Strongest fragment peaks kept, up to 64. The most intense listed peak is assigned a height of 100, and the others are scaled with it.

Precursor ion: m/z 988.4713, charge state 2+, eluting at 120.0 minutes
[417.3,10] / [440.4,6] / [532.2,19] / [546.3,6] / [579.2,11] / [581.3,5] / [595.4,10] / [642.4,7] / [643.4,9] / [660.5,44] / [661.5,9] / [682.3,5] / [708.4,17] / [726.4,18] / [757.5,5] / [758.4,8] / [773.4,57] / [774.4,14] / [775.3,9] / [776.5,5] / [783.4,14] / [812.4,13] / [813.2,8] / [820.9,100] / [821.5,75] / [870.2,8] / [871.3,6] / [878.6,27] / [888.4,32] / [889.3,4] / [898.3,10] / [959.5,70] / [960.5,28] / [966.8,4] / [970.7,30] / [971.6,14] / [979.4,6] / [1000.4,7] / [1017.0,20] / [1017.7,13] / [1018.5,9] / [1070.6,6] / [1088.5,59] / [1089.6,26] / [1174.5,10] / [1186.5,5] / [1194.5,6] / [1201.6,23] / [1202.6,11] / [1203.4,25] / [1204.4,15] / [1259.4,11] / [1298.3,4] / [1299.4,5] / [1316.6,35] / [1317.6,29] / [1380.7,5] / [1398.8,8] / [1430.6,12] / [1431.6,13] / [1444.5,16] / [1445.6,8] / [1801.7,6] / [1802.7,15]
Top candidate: GYDPLNDIEWLQDEIR (almost certain, 99%)
Elemental formula: C88H130N22O30; Bonds covered: 12 of 15; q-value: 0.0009; Species: Saccharomyces cerevisiae; Observed mass: 1974.928 Da; Residues the ladder does not order: G1-Y2, P4-L5, E14-I15
Identified fragments:
820.9: y13++
959.5: y7
1088.5: y8
773.4: y6
660.5: y5
1316.6: y10
888.4: b8
1317.6: y10 iso1
960.5: y7 iso1
878.6: y14++
1089.6: y8 iso1
1203.4: b10
1201.6: y9
532.2: y4
1444.5: b12
1204.4: b10 iso1
774.4: y6 iso1
1431.6: y11 iso1
1430.6: y11
1202.6: y9 iso1
417.3: y3
661.5: y5 iso1
775.3: b7
643.4: y5-NH3 or b6-NH3
758.4: b7-NH3
1445.6: b12 iso1
1000.4: b9-NH3
1801.7: b15
546.3: b5
1070.6: y8-H2O
979.4: prec-H2O++
1186.5: b10-NH3
757.5: b7-H2O
776.5: b7 iso1
889.3: b8 iso1

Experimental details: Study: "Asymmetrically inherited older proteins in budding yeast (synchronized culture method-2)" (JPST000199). Biological source: Saccharomyces cerevisiae. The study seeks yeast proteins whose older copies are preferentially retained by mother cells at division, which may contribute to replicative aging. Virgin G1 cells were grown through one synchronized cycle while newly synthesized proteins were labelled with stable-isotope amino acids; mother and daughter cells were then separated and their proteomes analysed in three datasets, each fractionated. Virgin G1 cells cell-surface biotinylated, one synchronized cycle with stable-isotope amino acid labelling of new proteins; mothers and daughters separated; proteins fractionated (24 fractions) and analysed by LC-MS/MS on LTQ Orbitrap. Conditions of this sample: run type: fraction series; material: mother cells; time: one synchronized cell cycle from virgin G1 cells; fraction: 1. Cleaved with trypsin. The experiment used LTQ Orbitrap as its mass spectrometer. MS2 resolution: low (0.5 m/z tolerance).